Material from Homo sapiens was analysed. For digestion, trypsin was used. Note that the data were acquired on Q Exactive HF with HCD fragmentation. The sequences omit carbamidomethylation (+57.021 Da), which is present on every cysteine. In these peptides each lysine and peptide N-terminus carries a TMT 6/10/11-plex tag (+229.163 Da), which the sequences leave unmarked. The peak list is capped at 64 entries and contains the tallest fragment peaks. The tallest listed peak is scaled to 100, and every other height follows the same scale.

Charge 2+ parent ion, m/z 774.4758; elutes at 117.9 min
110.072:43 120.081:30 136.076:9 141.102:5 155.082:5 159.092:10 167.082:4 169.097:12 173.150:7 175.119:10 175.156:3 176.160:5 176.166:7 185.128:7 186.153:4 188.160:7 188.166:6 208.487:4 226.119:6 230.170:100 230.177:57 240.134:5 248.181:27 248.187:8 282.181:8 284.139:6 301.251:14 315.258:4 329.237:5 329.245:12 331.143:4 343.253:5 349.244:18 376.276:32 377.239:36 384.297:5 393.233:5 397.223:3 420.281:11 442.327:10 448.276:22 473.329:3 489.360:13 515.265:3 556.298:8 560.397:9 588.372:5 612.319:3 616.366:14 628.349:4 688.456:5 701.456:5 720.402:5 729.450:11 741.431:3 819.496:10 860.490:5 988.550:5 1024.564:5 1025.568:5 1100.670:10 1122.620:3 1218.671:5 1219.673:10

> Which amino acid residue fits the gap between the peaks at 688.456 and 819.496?
Between the peaks lies a gap of 131.040, matching methionine (M), for which the residue mass is 131.040.

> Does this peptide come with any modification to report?
None to report.

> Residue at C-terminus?
Lysine, written K.

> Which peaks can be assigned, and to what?
y1 +K 376.28; y2 +L 489.36; y3 +A 560.40; y4 +Q 688.46; y5 +M 819.50; y8 +PAI 1100.67; b1 +F 377.24; b2 +A 448.28; b4 +PA 616.37; b5 +I 729.45; b6 +M 860.49; b7 +Q 988.55; a1 349.24; a2 420.28; a4 588.37; a5 701.46; internal-APA 240.13; internal-PAI 282.18; internal-MQA 331.14; internal-PAIMQA 612.32; Imm-F 120.08; whole tag 230.17

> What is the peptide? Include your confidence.
FAPAIMQALK - firm

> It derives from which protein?
Threonine synthase-like 1 (THNSL1, Q8IYQ7), residues 671 to 680.

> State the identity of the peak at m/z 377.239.
m/z 377.239 is b1: the first residue (F), charge 1+.